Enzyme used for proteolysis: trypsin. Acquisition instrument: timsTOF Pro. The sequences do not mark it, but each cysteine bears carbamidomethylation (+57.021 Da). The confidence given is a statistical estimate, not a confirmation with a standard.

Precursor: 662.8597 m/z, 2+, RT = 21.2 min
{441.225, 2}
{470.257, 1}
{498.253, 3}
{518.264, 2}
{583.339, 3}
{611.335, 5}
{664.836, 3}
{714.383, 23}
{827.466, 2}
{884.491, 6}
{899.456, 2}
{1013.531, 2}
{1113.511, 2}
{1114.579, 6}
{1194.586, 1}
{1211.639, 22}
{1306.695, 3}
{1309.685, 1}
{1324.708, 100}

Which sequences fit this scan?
{"IPTEGLPVTNQR": 0.99}

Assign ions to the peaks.
470.26: a5+ | 498.25: b5+ | 518.26: y4+ | 583.34: a6+ | 611.34: b6+ | 714.38: y6+ | 827.47: y7+ | 884.49: y8+ | 1013.53: y9+ | 1114.58: y10+ | 1211.64: y11+ | 1324.71: prec+

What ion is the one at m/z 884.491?
At m/z 884.491: y8+, corresponding to the last 8 residues (GLPVTNQR), charge 1+.

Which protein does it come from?
Bleomycin hydrolase (PDIGIT_LOCUS3864, A0A9W4U6T5), residues 174 to 185.